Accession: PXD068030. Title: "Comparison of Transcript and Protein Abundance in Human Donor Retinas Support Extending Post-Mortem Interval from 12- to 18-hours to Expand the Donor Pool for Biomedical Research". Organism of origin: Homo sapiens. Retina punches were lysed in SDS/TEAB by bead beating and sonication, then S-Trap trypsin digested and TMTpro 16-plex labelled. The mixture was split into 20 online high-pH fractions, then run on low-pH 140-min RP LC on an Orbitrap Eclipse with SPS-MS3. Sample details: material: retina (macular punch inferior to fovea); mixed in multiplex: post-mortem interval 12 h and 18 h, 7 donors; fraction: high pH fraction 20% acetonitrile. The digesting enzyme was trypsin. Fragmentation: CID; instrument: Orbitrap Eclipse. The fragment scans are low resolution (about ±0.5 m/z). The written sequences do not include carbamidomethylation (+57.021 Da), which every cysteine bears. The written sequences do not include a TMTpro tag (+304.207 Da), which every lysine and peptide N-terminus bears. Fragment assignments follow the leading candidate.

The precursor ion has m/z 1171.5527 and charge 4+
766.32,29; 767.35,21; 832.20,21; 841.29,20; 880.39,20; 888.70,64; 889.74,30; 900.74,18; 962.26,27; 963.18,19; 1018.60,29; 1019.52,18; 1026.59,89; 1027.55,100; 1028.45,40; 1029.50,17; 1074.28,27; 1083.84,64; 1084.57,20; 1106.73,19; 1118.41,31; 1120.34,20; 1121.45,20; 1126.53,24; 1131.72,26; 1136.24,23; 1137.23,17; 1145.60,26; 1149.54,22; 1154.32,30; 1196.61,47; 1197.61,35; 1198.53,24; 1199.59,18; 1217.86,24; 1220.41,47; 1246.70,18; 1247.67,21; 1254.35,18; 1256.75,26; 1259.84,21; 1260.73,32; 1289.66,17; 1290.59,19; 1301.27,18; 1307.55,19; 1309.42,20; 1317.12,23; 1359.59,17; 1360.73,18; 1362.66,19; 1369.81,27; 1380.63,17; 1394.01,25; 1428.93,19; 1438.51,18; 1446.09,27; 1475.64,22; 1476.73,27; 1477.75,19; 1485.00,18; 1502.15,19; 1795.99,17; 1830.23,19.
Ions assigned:
ion	m/z
y6+	766.32
y8+ +FL	1026.59
y10+ +GI	1196.61
y21++	1259.84
y23++ +EL	1380.63
b6+	1018.60
b7+ +L	1131.72
b8+ +D	1246.70
y11+ or b21-H2O++	1359.59
b6+ iso1	1019.52
y10+ iso1	1197.61
Potential peptides: {"QLETNQLDM(+15.99)DATLEELSVQQETEDQNYGIFLEMMEAR selected as M+1": 0.80, "something unlisted": 0.20}
Observed mass: 4682.182 Da (M+1 peak)